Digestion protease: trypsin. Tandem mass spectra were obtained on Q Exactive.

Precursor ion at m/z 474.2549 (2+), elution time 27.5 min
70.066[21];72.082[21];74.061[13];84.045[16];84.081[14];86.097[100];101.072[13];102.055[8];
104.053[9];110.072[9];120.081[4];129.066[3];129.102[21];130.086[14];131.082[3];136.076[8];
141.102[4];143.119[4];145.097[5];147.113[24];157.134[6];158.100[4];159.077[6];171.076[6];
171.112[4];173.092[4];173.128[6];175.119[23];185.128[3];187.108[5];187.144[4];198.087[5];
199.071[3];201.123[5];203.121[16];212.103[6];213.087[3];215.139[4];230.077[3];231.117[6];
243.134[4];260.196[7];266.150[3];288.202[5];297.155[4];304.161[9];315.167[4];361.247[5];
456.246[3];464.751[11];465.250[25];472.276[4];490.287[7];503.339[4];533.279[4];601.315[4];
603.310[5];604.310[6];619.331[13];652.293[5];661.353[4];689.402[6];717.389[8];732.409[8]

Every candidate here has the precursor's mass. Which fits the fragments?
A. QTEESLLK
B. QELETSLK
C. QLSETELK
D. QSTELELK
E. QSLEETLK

(E)
For the b and y ions, the match counts are 2 for A, 2 for B, 4 for C, 3 for D and 6 for E.

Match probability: 99%
Assignments: 86.10 (immonium L/I) | 465.25 (precursor-H2O^2+) | 147.11 (y1) | 129.10 (y1-H2O) | 84.05 (immonium E-H2O) | 84.08 (immonium K-NH3) | 130.09 (y1-NH3) | 101.07 (a1) | 74.06 (immonium T) | 619.33 (y5) | 102.06 (immonium E) | 732.41 (y6) | 490.29 (y4) | 260.20 (y2) | 361.25 (y3) | 198.09 (b2-H2O) | 601.32 (y5-H2O) | 472.28 (y4-H2O) | 199.07 (b2-NH3)